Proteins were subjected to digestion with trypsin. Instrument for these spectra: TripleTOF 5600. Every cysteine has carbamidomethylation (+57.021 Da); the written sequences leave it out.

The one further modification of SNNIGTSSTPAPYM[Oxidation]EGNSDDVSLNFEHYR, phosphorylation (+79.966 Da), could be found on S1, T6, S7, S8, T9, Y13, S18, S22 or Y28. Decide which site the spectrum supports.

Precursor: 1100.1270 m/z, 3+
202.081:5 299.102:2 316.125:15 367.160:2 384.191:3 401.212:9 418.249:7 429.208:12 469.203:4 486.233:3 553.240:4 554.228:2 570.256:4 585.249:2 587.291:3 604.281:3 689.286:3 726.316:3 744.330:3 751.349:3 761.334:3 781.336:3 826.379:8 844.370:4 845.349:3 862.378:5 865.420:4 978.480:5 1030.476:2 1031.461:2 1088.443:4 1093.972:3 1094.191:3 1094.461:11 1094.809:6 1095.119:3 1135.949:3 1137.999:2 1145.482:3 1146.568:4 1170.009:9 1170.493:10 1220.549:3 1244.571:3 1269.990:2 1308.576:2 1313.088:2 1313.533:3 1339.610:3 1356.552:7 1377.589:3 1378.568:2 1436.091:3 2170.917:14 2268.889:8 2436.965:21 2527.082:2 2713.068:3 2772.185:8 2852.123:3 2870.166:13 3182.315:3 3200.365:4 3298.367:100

Placement on S22 fits y8 at 1145.482 and y9 at 1244.571; placement on S18 does not. The observation of y4 at 604.281, y5 at 751.349 and y7 at 978.480 is consistent with S22 and inconsistent with Y28. Putting the modification on S22 matches y8 at 1145.482 and y9 at 1244.571; putting it on Y13 does not. Assigned site S22: SNNIGTSSTPAPYM[Oxidation]EGNSDDVS[Phospho]LNFEHYR.

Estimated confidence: highly likely, 95%
Matched peaks:
ion	m/z
precursor	3298.367
y20	2436.965
b3	316.125
y18-H3PO4	2170.917
y25	2870.166
b4	429.208
precursor-NH3+++	1094.461
y20-H3PO4++	1170.009
a4	401.212
y25-H3PO4	2772.185
y18	2268.889
y23++	1356.552
b2	202.081
y7	978.480
b9	862.378
b5-NH3	469.203
y9-H3PO4	1146.568
b6-NH3	570.256
b9-H2O	844.370
y21-H3PO4++	1220.549
y4	604.281
y9	1244.571
b8-NH3	744.330
y5	751.349
b5	486.233
y25-H2O	2852.123
b8	761.334
b9-NH3	845.349
y8	1145.482
b11	1030.476
y22-H3PO4	2527.082
b3-NH3	299.102